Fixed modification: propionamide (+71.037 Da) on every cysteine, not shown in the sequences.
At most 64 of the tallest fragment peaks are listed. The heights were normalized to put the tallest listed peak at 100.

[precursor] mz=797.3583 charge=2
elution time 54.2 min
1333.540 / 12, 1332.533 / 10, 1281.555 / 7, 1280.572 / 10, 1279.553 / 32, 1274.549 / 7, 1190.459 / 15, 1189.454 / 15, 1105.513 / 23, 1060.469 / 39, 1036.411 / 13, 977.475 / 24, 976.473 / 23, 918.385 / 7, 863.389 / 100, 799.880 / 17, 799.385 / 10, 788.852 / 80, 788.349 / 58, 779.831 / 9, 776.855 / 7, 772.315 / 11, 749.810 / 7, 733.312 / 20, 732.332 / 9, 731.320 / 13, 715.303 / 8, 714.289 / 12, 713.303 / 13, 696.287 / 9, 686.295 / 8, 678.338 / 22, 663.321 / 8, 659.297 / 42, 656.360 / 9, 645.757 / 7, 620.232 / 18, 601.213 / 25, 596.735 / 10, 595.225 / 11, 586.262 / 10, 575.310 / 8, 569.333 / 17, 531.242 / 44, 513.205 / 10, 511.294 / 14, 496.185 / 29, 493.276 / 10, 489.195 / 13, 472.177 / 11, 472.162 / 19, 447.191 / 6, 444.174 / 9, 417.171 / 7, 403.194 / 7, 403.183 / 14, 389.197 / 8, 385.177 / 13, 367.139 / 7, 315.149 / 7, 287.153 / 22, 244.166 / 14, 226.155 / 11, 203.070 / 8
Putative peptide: QWCEIGFQGDDPK
Confidence in the match: near certain
Modifications: only the fixed ones; Intensity explained: 57%; Bond coverage: 9 of 12
Ions assigned:
1333.540 / 12 = b11-NH3, 1332.533 / 10 = b11-H2O, 1281.555 / 7 = n/a, 1280.572 / 10 = n/a, 1279.553 / 32 = y11, 1274.549 / 7 = n/a, 1190.459 / 15 = n/a, 1189.454 / 15 = n/a, 1105.513 / 23 = y10, 1060.469 / 39 = n/a, 1036.411 / 13 = n/a, 977.475 / 24 = y9 M+1, 976.473 / 23 = y9, 918.385 / 7 = b7-NH3, 863.389 / 100 = y8, 799.880 / 17 = n/a, 799.385 / 10 = n/a, 788.852 / 80 = p-NH3^2+, 788.349 / 58 = b6, 779.831 / 9 = n/a, 776.855 / 7 = n/a, 772.315 / 11 = n/a, 749.810 / 7 = n/a, 733.312 / 20 = y12^2+, 732.332 / 9 = n/a, 731.320 / 13 = b5, 715.303 / 8 = n/a, 714.289 / 12 = b5-NH3, 713.303 / 13 = b5-H2O, 696.287 / 9 = n/a, 686.295 / 8 = n/a, 678.338 / 22 = n/a, 663.321 / 8 = n/a, 659.297 / 42 = y6, 656.360 / 9 = n/a, 645.757 / 7 = n/a, 620.232 / 18 = n/a, 601.213 / 25 = b4-NH3, 596.735 / 10 = n/a, 595.225 / 11 = n/a, 586.262 / 10 = n/a, 575.310 / 8 = n/a, 569.333 / 17 = n/a, 531.242 / 44 = y5, 513.205 / 10 = n/a, 511.294 / 14 = n/a, 496.185 / 29 = n/a, 493.276 / 10 = n/a, 489.195 / 13 = b3, 472.177 / 11 = n/a, 472.162 / 19 = b3-NH3, 447.191 / 6 = n/a, 444.174 / 9 = n/a, 417.171 / 7 = n/a, 403.194 / 7 = n/a, 403.183 / 14 = n/a, 389.197 / 8 = n/a, 385.177 / 13 = n/a, 367.139 / 7 = n/a, 315.149 / 7 = b2, 287.153 / 22 = a2, 244.166 / 14 = y2, 226.155 / 11 = y2-H2O, 203.070 / 8 = n/a

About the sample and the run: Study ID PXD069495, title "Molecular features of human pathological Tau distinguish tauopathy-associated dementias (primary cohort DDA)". Sample from Homo sapiens. Experimental condition: material: cerebral cortex; clinical group: chronic traumatic encephalopathy; extract: sarkosyl-insoluble fraction. The sample was digested using trypsin. Mass spectrometer: timsTOF Pro.